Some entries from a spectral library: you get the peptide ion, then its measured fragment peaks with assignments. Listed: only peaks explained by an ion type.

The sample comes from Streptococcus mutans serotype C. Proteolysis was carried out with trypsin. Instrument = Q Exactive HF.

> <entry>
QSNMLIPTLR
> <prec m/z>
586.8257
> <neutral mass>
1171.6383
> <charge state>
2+
mz | INTENSITY % | ion
84.045 | 11 | immonium Q-17
86.097 | 31 | immonium L/I
87.056 | 5 | immonium N
101.071 | 11 | a1
175.119 | 20 | y1
188.102 | 6 | a2
198.087 | 14 | b2-18
199.072 | 5 | b2-17
216.098 | 15 | b2
312.128 | 8 | b3-18
313.114 | 40 | b3-17
330.138 | 7 | b3
443.171 | 6 | b4-18
444.154 | 22 | b4-17
468.290 | 5 | y4-18
469.276 | 13 | y4-17
486.303 | 100 | y4
556.254 | 7 | b5-18
557.240 | 5 | b5-17
577.819 | 17 | p-18^2+
599.387 | 49 | y5
669.335 | 5 | b6-18
712.470 | 46 | y6
843.513 | 20 | y7
957.552 | 27 | y8
1044.590 | 11 | y9
//
Probability: 99%